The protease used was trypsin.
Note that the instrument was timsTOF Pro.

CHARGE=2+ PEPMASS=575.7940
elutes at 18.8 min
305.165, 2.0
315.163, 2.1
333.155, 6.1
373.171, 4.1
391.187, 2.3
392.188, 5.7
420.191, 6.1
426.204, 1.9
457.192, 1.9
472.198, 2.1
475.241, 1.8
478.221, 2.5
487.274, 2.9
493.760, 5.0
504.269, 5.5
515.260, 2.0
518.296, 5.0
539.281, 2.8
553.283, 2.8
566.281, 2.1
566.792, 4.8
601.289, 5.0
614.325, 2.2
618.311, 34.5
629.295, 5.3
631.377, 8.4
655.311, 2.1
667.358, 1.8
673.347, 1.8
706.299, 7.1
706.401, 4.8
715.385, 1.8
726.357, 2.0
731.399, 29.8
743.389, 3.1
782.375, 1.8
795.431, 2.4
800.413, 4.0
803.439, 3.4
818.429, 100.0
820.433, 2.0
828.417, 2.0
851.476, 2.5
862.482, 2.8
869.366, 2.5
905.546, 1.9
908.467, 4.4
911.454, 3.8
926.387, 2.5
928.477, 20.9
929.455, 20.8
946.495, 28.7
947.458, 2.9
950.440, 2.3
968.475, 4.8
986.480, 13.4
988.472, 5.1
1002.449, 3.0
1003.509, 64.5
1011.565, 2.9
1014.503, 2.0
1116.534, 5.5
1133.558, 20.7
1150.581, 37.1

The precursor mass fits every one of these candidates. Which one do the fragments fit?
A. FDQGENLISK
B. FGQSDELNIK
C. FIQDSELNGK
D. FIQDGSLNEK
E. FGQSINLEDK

FGQSINLEDK (E).

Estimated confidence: 0.99
Assignments: a3 = 305.17, b3 = 333.16, y3-H2O = 373.17, y3 = 391.19, b4 = 420.19, y4 = 504.27, b5-H2O = 515.26, precursor-H2O²⁺ = 566.79, y5-NH3 = 601.29, y5 = 618.31, y6 = 731.40, y7-H2O = 800.41, y7 = 818.43, y8-H2O = 928.48, y8-NH3 = 929.46, y8 = 946.50, y9-NH3 = 986.48, y9 = 1003.51, precursor = 1150.58